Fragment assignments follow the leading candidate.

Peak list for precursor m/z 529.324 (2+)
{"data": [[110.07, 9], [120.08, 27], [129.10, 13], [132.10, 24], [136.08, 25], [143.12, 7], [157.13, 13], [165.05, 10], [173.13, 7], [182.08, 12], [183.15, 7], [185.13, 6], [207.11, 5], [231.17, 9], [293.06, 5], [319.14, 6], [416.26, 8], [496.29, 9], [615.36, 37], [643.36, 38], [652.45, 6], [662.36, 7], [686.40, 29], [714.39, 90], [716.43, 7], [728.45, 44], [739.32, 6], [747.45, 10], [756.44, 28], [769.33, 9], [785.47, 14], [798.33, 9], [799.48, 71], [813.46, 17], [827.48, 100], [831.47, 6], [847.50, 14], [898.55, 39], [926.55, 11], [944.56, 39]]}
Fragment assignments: 132.10: y1, 231.17: y2, 847.50: y7, 944.56: y8, 496.29: b4, 643.36: b5, 756.44: b6, 827.48: b7, 926.55: b8, 183.15: a2, 615.36: a5, 728.45: a6, 799.48: a7, 898.55: a8, 714.39: PERFLA internal, 120.08: imm(F)
Possible sequences:
1. LPERFLAVL 0.99
Mods: none; Formula: C51H84N12O12; Monoisotopic mass: 1056.6332 Da; Matched intensity: 71%; Cleavages seen: 7 of 8; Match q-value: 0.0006; Protein match: Estradiol 17-beta-dehydrogenase 11 (HSD17B11, Q8NBQ5); Protein's organism: Homo sapiens; Observed mass: 1056.633 Da; Residues the ladder does not order: E3-R4

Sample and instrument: In terms of species, the sample is from Homo sapiens. Sample details: material: lung tumor tissue; clinical group: non-small cell lung carcinoma; extract: MHC class I immunoprecipitation (W6/32), eluted peptides. Which protease was used? None; the peptides were measured undigested. Measurements were performed with orbitrap as the instrument.